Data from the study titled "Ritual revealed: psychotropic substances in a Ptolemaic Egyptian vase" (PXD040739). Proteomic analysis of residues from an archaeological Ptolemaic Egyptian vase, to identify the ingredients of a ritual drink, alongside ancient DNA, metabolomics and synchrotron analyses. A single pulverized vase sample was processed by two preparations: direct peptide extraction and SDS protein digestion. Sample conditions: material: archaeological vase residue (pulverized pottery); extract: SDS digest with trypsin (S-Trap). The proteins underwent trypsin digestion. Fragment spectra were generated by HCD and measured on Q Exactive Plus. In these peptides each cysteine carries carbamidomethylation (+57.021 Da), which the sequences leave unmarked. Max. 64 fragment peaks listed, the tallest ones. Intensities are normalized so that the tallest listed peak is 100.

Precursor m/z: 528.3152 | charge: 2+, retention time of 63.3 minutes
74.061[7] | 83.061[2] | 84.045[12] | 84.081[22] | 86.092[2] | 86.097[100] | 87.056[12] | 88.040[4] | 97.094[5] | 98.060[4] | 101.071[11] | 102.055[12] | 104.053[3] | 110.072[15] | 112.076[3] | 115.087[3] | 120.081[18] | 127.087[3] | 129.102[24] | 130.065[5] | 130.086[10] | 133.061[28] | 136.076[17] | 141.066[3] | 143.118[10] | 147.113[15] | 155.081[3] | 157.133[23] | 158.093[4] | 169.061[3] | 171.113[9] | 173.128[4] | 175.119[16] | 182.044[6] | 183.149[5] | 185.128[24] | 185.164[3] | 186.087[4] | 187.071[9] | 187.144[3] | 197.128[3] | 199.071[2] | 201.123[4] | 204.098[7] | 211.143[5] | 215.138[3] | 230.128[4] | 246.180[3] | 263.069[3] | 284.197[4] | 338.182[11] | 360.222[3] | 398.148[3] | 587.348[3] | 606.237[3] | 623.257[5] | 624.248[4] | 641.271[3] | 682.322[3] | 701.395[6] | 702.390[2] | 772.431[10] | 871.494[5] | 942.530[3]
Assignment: IAVANNLNVK, firm
Modified residues: none
Molecular formula: C46H82N14O14
Error: +2.2 ppm
Residues whose order the peaks leave open: N6-L7
Interpreted peaks: {"imm. L/I": 86.097, "b2": 185.128, "y1-H2O": 129.102, "a2": 157.133, "imm. K-NH3": 84.081, "y1": 147.113, "imm. N": 87.056, "y1-NH3": 130.086, "y7": 772.431, "y6": 701.395, "y8": 871.494, "b3": 284.197, "y3": 360.222, "y9": 942.530, "y2": 246.180, "y5": 587.348}